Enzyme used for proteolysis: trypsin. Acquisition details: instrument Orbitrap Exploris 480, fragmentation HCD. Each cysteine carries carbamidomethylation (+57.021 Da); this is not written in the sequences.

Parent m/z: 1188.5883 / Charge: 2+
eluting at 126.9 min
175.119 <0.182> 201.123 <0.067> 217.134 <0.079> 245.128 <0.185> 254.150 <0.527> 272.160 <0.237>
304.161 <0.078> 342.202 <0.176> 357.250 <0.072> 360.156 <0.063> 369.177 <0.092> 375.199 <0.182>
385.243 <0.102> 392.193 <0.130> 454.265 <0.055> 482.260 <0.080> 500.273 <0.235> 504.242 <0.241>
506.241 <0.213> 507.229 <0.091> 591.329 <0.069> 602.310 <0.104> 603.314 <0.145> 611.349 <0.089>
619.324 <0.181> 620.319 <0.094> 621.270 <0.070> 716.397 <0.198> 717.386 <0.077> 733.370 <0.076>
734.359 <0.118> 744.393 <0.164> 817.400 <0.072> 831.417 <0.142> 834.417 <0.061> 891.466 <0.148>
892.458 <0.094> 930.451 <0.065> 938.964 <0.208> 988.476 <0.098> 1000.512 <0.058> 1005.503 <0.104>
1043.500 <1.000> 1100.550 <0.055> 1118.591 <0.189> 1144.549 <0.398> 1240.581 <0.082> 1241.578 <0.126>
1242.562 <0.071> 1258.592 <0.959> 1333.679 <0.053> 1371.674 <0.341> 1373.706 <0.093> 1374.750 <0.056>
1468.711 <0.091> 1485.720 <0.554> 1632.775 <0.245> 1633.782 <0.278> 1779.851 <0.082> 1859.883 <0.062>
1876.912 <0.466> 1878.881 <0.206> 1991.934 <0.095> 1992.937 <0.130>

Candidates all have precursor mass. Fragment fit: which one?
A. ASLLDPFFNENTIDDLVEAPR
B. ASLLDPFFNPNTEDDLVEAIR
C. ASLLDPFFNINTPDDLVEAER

Best fit: C

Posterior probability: 99%
Annotated peaks: y1 175.119, SL internal 201.123, PF-CO internal 217.134, PF internal 245.128, b3-H2O 254.150, b3 272.160, y2 304.161, LLD internal 342.202, a4 357.250, DPF internal 360.156, y3 375.199, b4 385.243, b5-H2O 482.260, b5 500.273, y4 504.242, PFFN internal 506.241, y5 603.314, PFFNI internal 619.324, y6 716.397, PFFNIN internal 733.370, y13-H2O²⁺ 734.359, b7 744.393, y7 831.417, b8 891.466, y16-NH3²⁺ 930.451, y16²⁺ 938.964, b9-NH3 988.476, b9 1005.503, y9 1043.500, y19-H2O²⁺ 1100.550, b10 1118.591, y10 1144.549, y11-H2O 1240.581, y11-NH3 1241.578, y11 1258.592, b12 1333.679, y12 1371.674, y13 1485.720, y14 1632.775, y14 13C 1633.782, y15 1779.851, y16-NH3 1859.883, y16 1876.912, y17 1991.934, y17 13C 1992.937